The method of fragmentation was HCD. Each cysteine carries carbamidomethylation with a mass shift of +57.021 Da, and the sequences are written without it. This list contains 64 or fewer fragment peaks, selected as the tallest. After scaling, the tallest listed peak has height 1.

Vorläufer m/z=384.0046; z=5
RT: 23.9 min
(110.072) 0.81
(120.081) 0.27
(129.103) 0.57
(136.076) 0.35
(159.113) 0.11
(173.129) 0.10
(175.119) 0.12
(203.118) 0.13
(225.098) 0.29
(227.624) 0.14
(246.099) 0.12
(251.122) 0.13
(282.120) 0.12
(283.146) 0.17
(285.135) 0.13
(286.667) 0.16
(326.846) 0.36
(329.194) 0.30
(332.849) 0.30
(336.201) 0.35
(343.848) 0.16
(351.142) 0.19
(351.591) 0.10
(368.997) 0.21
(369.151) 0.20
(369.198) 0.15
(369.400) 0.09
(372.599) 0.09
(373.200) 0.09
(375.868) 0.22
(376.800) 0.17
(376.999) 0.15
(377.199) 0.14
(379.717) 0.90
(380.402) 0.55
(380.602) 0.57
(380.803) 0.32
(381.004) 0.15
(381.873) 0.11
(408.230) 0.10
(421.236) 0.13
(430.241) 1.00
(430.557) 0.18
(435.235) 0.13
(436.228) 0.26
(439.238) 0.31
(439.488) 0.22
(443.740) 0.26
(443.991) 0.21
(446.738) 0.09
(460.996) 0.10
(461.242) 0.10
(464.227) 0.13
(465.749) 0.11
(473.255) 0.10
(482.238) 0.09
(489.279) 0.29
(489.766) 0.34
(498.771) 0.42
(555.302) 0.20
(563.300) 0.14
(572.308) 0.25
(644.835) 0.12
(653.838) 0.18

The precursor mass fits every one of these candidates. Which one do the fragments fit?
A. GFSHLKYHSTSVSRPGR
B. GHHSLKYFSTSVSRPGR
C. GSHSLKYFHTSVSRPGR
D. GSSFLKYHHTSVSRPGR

C, GSHSLKYFHTSVSRPGR.

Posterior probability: 0.99
Ion assignments: {"110.072": "Imm-H", "120.081": "Imm-F", "136.076": "Imm-Y", "175.119": "y1", "225.098": "int. SH", "282.120": "b3", "285.135": "int. FH", "286.667": "y5²⁺", "329.194": "y3", "332.849": "y9³⁺", "336.201": "y6²⁺", "351.142": "b4-H2O", "369.151": "b4", "372.599": "y16⁵⁺", "379.717": "y7²⁺", "380.402": "prec-H2O⁵⁺", "380.602": "prec-NH3⁵⁺", "380.803": "prec-NH3⁵⁺ iso1", "381.004": "prec-NH3⁵⁺ iso2", "381.873": "y10³⁺", "421.236": "y8-H2O²⁺", "430.241": "y8²⁺", "436.228": "y11³⁺", "439.238": "int. KYF", "464.227": "b5-H2O", "482.238": "b5", "489.766": "y9-H2O²⁺", "498.771": "y9²⁺", "555.302": "y5-NH3", "563.300": "y10-H2O²⁺", "572.308": "y10²⁺", "644.835": "y11-H2O²⁺", "653.838": "y11²⁺"}